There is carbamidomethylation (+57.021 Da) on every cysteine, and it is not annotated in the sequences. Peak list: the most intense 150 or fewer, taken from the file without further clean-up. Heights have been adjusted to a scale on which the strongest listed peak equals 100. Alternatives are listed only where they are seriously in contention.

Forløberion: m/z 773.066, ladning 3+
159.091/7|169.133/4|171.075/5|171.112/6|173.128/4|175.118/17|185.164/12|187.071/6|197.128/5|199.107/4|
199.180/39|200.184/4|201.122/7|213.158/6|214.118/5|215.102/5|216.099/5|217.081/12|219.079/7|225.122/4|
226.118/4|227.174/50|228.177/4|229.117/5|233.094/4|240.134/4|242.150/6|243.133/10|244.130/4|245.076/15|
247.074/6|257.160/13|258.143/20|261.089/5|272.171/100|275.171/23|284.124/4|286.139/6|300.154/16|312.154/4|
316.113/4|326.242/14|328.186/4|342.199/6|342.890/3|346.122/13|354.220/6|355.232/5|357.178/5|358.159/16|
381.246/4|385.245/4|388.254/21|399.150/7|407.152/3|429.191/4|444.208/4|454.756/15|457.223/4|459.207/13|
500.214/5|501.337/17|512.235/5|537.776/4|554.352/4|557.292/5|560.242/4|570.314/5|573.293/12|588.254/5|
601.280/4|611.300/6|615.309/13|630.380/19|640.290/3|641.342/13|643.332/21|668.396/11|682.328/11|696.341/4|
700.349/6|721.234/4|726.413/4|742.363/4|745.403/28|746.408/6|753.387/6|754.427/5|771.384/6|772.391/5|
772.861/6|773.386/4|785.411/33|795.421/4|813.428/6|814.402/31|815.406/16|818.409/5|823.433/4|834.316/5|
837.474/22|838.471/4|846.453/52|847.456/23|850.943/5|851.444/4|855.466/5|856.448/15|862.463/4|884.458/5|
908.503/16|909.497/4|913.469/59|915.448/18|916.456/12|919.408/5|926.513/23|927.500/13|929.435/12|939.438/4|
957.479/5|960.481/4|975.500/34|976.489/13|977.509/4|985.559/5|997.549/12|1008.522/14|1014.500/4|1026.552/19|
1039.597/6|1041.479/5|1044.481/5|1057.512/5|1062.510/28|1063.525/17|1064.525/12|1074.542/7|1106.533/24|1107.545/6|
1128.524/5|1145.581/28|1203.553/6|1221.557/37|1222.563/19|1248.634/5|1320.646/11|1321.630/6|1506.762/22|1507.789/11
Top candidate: ILVLDEATAAVDMETDELIQK
Confidence: 99%
Not ruled out: none
Formula: C100H169N23O37S | Calculated monoisotopic mass: 2316.1770 Da
Labelled peaks: 199.180 a2, 200.184 a2 M+1, 226.118 int(ATA-18), 227.174 b2, 228.177 b2 M+1, 242.150 int(AAV), 244.130 int(ATA), 257.160 y2-18, 258.143 y2-17, 275.171 y2, 286.139 int(AVD), 316.113 int(DEA), 326.242 b3, 328.186 int(VLD), 346.122 int(ETD), 355.232 int(LIQ), 357.178 int(AAVD), 358.159 int(LDE), 388.254 y3, 457.223 int(VLDE), 459.207 int(TDEL), 501.337 y4, 554.352 b5, 630.380 y5, 696.341 y12^2, 745.403 y6, 746.408 y6 M+1, 754.427 b7, 837.474 b8-18, 838.471 b8-18 M+1, 846.453 y7, 847.456 y7 M+1, 855.466 b8, 908.503 b9-18, 926.513 b9, 957.479 y8-18, 975.500 y8, 997.549 b10, 1106.533 y9, 1107.545 y9 M+1, 1203.553 y10-18, 1221.557 y10, 1222.563 y10 M+1, 1320.646 y11

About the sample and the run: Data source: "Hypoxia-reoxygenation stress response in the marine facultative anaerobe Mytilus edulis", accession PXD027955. Source species: Mytilus edulis. Conditions of this sample: material: digestive gland mitochondria; extract: phosphoprotein enrichment; treatment: hypoxia-reoxygenation (10 min anoxia, 15 min reoxygenation). Protease for the digest: trypsin. Instrument for these spectra: Q Exactive.